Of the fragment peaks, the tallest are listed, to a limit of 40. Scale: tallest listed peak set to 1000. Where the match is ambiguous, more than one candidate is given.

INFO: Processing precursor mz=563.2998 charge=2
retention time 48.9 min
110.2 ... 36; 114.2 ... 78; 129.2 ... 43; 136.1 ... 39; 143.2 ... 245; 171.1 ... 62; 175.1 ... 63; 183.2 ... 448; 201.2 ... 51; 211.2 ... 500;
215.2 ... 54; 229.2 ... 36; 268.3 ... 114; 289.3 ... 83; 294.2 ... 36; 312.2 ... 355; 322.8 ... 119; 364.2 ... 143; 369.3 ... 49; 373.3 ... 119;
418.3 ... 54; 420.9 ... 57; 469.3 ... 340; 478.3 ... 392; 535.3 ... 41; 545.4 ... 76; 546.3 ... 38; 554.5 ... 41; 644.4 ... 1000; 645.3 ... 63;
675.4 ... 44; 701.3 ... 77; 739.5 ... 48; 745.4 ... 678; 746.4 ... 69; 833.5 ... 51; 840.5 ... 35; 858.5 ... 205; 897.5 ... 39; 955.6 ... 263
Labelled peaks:
175.1: y1
289.3: y2
418.3: y3
644.4: y5
322.8: y5++
745.4: y6
373.3: y6++
858.5: y7
955.6: y8
478.3: y8++
171.1: b2
268.3: b3
840.5: y7-H2O
469.3: y8-H2O++
143.2: a2
364.2: y6-H2O++ or b4-NH3
554.5: p-H2O++
645.3: y5 isotope
746.4: y6 isotope
Candidates:
- GIPLTPEENR (0.99)
PTMs: none
Error: +2.2 ppm
Explained intensity: 65%
Observed mass: 1124.585 Da

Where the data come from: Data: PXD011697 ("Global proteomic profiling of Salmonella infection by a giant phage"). Source species: Salmonella phage SPN3US. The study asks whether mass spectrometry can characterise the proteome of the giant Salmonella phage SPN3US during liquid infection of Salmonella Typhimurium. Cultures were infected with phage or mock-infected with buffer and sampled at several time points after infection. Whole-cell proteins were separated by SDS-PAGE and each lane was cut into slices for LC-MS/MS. Recorded for this sample: material: cells; medium: M9CA medium with glucose. Enzyme: trypsin. Measured on Orbitrap Fusion Lumos. Low-resolution MS/MS; allow 0.5 m/z on fragment masses.